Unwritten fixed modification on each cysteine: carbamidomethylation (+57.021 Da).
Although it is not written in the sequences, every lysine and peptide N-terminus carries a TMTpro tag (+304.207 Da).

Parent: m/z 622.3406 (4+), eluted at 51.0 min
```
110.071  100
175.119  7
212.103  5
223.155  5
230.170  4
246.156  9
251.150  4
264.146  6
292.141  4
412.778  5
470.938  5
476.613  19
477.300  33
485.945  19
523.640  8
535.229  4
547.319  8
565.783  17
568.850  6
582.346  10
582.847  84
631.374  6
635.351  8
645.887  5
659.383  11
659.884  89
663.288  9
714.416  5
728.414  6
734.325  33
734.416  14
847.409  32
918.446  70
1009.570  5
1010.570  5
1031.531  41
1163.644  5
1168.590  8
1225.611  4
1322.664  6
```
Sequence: SKEPNPGHLAIAQCEAR (99%)
Modifications: only the fixed ones; Molecular formula: C94[13C]14H178N28[15N]4O32S; Theoretical neutral mass: 2485.3357 Da; Bond coverage: 13 of 16; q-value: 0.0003; Species: Mus musculus; Observed mass: 2485.333 Da; Residues the ladder does not order: S1-K2, P4-N5, C14-E15
Assignments: 110.071 [immonium H]; 175.119 [y1]; 212.103 [PN internal]; 223.155 [HL-CO internal]; 246.156 [y2]; 251.150 [HL internal]; 292.141 [PGH internal]; 412.778 [b2²⁺]; 477.300 [b3²⁺]; 485.945 [b8³⁺]; 523.640 [b9³⁺]; 535.229 [y4]; 547.319 [b10³⁺]; 582.847 [b5²⁺]; 631.374 [b6²⁺]; 659.884 [b7²⁺]; 663.288 [y5]; 728.414 [b8²⁺]; 734.325 [y6]; 847.409 [y7]; 918.446 [y8]; 1031.531 [y9]; 1168.590 [y10]; 1225.611 [y11]; 1322.664 [y12]

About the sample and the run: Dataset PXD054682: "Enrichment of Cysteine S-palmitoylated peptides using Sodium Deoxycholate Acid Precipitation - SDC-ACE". Species in the dataset: Acyrthosiphon pisum and Mus musculus. The sample: material: tissue membrane protein fraction (pooled TMT mix of six tissues); tmt channels: kidney, heart, brain, liver, brown adipose tissue, white adipose tissue (2 replicates each), tissue mixture; extract: SDC-ACE enriched de-palmitoylated peptides; method: TMTpro labelling, high pH RP fractionation, Orbitrap Exploris 480, HCD; fraction: high pH fraction 05. The sample was digested using trypsin. Acquired with HCD fragmentation.